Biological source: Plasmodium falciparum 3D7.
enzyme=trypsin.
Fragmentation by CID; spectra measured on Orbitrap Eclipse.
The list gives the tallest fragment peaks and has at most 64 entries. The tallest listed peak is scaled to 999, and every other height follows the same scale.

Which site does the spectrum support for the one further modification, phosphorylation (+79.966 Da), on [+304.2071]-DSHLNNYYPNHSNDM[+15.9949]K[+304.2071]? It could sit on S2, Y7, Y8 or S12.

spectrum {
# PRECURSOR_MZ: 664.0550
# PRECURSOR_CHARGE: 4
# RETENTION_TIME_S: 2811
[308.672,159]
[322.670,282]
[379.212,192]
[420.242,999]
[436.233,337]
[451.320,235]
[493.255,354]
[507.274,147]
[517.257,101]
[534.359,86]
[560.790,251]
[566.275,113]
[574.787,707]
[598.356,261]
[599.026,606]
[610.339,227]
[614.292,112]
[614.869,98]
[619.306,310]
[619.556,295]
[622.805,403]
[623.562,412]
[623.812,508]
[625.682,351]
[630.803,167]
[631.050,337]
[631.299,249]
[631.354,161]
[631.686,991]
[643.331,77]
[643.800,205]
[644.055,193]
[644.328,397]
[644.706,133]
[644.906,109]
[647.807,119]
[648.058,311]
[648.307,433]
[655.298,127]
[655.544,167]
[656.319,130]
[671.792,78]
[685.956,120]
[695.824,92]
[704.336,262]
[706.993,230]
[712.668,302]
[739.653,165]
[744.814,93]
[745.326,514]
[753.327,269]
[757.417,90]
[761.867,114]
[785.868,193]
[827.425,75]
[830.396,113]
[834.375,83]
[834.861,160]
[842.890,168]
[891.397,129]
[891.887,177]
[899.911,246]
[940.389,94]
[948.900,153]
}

Compatible with b8++ at 656.319, b10++ at 761.867 and b11++ at 830.396: S12. Not compatible: Y8. The ions b7++ at 574.787, b8++ at 656.319 and y9++ at 753.327 fit S12 and not Y7. Compatible with b6++ at 493.255, b7++ at 574.787 and b3 at 644.328: S12. Not compatible: S2. Result: site S12, [+304.2071]-DSHLNNYYPNHS[+79.9663]NDM[+15.9949]K[+304.2071].

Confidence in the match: high
Assignments: y1 = 451.320, y2 = 598.356, y4 = 827.425, y8++ = 671.792, y9++ = 753.327, y10++ = 834.861, y12++ = 948.900, y15+++ = 745.326, b1 = 420.242, b2 = 507.274, b3 = 644.328, b3++ = 322.670, b4 = 757.417, b4++ = 379.212, b5++ = 436.233, b6++ = 493.255, b7++ = 574.787, b8++ = 656.319, b10++ = 761.867, b11++ = 830.396, b14+++ = 685.956, y2-CH4SO = 534.359, y6-H3PO4++ = 517.257, y8-H3PO4++ = 622.805, y9-H3PO4++ = 704.336, y9-NH3++ = 744.814, y10-H3PO4++ = 785.868, y11-H3PO4++ = 842.890, y12-H3PO4++ = 899.911, y12-NH3++ = 940.389, b7-NH3++ = 566.275, b8-NH3++ = 647.807, prec-CH4SO++++ = 648.058, prec-CH4SO++++ 13C = 648.307